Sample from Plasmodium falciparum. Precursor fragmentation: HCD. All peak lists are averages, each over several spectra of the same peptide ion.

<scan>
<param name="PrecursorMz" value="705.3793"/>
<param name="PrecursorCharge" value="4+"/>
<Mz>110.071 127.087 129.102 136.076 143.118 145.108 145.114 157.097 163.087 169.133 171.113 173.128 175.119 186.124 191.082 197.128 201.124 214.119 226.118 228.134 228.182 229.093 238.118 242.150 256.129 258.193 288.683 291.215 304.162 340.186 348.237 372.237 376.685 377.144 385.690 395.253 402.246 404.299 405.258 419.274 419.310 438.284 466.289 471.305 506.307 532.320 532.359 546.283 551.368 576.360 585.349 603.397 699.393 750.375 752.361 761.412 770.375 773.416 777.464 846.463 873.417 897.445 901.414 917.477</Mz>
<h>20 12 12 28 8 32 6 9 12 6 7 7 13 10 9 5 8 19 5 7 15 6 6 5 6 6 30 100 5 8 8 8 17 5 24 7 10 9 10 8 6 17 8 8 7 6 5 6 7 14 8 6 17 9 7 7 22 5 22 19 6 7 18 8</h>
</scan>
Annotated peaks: y1 (291.215) | whole tag (145.108) | b6²⁺ (385.690) | b6 (770.375) | y5 (777.464) | imm. H (110.071) | y12²⁺ (846.463) | b7 (901.414) | y2 (438.284) | b6-H2O²⁺ (376.685) | internal PEL (340.186) | b3 (466.289) | y3 (551.368) | b2 (395.253) | b6-H2O (752.361) | y10²⁺ (761.412) | b1 (258.193) | a7 (873.417)
Possible sequences: {"(itraq4)-LHAC(cam)SGMIIGIDENNK(itraq4)PELFK(itraq4)": 0.99}
Modifications: an iTRAQ 4-plex tag on the N-terminus, carbamidomethylation on C4, an iTRAQ 4-plex tag on K16 and an iTRAQ 4-plex tag on K21 | Chemical formula: C116[13C]9H204N31[15N]3O35S2 | Explained intensity: 45% | Cleavages seen: 11 of 20